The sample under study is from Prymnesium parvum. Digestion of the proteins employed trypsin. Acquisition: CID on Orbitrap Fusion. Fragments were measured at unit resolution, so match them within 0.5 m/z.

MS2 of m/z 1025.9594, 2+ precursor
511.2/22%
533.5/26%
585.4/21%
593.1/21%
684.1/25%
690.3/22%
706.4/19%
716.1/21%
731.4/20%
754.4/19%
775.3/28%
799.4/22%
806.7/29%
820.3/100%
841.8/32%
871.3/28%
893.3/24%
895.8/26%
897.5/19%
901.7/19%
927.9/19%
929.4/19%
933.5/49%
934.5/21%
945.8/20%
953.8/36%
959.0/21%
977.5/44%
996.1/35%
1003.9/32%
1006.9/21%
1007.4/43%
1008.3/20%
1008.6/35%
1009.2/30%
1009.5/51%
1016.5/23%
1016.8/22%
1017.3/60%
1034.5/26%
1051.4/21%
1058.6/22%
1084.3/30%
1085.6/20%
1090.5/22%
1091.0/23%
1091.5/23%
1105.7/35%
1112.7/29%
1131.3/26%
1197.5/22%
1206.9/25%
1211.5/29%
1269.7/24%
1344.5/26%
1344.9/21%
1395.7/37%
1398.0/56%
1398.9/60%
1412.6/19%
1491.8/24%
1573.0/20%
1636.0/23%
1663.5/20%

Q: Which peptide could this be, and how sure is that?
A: LDEDNEETATLNLNAM(ox)NK
Confidence in the match: 0.99

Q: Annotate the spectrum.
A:
m/z 820.3: y7
m/z 933.5: y8
m/z 1105.7: y10
m/z 1034.5: y9
m/z 1206.9: y11
m/z 716.1: b6
m/z 934.5: y8 13C
m/z 593.1: y5
m/z 706.4: y6
m/z 929.4: b8-NH3